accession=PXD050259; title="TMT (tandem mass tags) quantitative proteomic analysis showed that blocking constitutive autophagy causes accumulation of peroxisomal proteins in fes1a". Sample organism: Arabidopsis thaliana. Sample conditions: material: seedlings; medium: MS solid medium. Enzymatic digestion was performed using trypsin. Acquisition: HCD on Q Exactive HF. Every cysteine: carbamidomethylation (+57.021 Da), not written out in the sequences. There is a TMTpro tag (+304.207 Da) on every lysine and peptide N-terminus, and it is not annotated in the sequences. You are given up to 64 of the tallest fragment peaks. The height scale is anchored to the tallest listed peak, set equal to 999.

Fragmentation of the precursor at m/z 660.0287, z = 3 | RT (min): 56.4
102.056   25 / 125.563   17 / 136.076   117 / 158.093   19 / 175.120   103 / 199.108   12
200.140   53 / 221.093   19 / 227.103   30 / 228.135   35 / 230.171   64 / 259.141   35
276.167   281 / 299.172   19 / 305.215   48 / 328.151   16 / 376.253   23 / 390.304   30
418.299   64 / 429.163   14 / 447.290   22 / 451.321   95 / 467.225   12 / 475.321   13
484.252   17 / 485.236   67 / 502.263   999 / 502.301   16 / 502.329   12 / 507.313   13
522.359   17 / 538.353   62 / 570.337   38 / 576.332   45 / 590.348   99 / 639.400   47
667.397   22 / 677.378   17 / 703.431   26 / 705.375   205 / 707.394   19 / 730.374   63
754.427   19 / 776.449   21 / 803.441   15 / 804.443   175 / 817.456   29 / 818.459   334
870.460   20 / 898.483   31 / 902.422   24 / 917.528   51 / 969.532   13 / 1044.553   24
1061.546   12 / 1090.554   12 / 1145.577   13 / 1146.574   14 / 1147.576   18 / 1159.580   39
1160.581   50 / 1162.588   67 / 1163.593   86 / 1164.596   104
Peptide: AAEEVIYGSDTSK
Estimated probability: 99%
Formula: C74[13C]14H142N16[15N]4O30; Neutral mass: 1977.064 Da
Peak annotations:
102.056   25 immonium E / 125.563   17 ? / 136.076   117 immonium Y / 158.093   19 ? / 175.120   103 ? / 199.108   12 ?
200.140   53 ? / 221.093   19 ? / 227.103   30 ? / 228.135   35 ? / 230.171   64 ? / 259.141   35 ?
276.167   281 ? / 299.172   19 ? / 305.215   48 whole tag / 328.151   16 ? / 376.253   23 b1 / 390.304   30 ?
418.299   64 ? / 429.163   14 ? / 447.290   22 b2 / 451.321   95 y1 / 467.225   12 ? / 475.321   13 ?
484.252   17 ? / 485.236   67 ? / 502.263   999 ? / 502.301   16 ? / 502.329   12 ? / 507.313   13 ?
522.359   17 ? / 538.353   62 y2 / 570.337   38 ? / 576.332   45 b3 / 590.348   99 ? / 639.400   47 y3
667.397   22 ? / 677.378   17 a4 / 703.431   26 ? / 705.375   205 b4 / 707.394   19 ? / 730.374   63 ?
754.427   19 y4 / 776.449   21 a5 / 803.441   15 ? / 804.443   175 b5 / 817.456   29 ? / 818.459   334 ?
870.460   20 ? / 898.483   31 y6 / 902.422   24 ? / 917.528   51 b6 / 969.532   13 ? / 1044.553   24 ?
1061.546   12 y7 / 1090.554   12 ? / 1145.577   13 ? / 1146.574   14 ? / 1147.576   18 ? / 1159.580   39 ?
1160.581   50 ? / 1162.588   67 ? / 1163.593   86 ? / 1164.596   104 ?
Probable co-eluting peptide: LGDLDPETR (2+), giving 175.120 y1, 276.167 y2, 475.321 b2, 502.263 y4, 590.348 b3, 703.431 b4, 730.374 y6, 818.459 b5, 902.422 y8, 1044.553 b7